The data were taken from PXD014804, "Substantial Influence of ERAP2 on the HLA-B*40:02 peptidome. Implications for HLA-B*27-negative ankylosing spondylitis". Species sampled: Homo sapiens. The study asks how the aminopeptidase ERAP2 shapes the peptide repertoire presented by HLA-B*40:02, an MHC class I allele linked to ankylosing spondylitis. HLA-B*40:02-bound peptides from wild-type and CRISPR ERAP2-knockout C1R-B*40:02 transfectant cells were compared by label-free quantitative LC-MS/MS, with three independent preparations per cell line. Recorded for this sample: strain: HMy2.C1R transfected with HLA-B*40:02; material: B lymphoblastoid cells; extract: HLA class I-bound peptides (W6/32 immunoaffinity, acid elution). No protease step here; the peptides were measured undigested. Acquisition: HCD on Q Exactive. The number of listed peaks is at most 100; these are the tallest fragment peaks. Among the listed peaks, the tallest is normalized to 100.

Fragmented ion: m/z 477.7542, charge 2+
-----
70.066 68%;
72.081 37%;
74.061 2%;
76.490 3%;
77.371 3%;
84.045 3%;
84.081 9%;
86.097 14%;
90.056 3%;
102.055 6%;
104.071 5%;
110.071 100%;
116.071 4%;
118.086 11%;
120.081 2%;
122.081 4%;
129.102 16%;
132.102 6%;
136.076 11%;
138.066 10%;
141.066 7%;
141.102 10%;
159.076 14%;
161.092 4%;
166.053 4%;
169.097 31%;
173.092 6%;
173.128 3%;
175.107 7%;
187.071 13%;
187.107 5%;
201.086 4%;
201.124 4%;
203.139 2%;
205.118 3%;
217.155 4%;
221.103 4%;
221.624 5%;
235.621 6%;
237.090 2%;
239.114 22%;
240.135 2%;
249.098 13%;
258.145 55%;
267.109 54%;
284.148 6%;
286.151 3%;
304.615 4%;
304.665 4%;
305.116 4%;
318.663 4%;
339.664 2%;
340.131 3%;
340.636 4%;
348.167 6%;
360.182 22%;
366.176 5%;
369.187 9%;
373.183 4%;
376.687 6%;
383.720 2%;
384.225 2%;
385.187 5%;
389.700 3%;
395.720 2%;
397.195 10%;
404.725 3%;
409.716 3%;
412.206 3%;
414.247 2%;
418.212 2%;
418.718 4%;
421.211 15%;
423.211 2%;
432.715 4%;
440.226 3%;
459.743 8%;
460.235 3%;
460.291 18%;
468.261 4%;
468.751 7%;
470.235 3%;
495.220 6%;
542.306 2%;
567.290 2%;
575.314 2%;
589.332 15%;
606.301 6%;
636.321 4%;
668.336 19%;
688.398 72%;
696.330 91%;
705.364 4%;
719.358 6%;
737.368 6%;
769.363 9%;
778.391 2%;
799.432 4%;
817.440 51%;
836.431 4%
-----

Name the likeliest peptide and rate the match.
HEVETRAL - high

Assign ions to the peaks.
  72.081 V immonium
  74.061 T immonium
  84.045 E-H2O immonium
  86.097 L/I immonium
  102.055 E immonium
  110.071 H immonium
  132.102 y1
  203.139 y2
  239.114 a2
  249.098 b2-H2O
  267.109 b2
  348.167 b3-H2O
  366.176 b3
  376.687 b6(2+)
  412.206 b7(2+)
  460.291 y4
  468.751 p-H2O(2+)
  495.220 b4
  589.332 y5
  688.398 y6
  799.432 y7-H2O
  817.440 y7

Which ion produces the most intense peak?
The peak at m/z 110.071 is the ion H immonium, which here means the immonium ion of histidine.

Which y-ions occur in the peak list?
y1, y2, y4, y5, y6 and y7.